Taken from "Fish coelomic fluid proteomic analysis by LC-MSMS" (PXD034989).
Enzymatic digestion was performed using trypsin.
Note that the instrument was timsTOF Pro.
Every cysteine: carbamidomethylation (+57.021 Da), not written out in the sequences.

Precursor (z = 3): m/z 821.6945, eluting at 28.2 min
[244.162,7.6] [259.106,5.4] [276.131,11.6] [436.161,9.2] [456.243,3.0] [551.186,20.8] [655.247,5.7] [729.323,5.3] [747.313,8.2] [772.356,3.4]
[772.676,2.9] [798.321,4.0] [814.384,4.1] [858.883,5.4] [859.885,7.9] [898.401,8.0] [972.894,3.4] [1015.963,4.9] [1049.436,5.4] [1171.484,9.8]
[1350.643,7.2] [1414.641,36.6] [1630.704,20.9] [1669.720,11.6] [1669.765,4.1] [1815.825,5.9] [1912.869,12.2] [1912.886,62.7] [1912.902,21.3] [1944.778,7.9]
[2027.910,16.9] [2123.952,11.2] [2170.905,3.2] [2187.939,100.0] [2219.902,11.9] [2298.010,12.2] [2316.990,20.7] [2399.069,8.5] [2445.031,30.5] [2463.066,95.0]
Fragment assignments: 244.162 y2; 456.243 y4; 898.401 y8; 1414.641 y13; 858.883 y16++; 1815.825 y17; 1912.886 y18; 2027.910 y19; 2187.939 y20; 276.131 b2; 436.161 b3; 551.186 b4; 747.313 b6; 1049.436 b9; 2219.902 b20; 2316.990 b21; 1350.643 y13-CH4SO; 2123.952 y20-CH4SO; 2170.905 y20-NH3; 2298.010 y21-H2O; 259.106 b2-NH3; 2463.066 p; 655.247 internal-PGQCPD
Best hit: FQCDPVSSQPGSM(+15.99)KPGQCPDPK
Conf.: 90%
Molecular formula: C102H159N29O36S3 | Theoretical neutral mass: 2462.0665 Da | Mass error: -1.9 ppm | Share of listed intensity explained: 74% | Backbone bonds with an ion: 10 of 21 | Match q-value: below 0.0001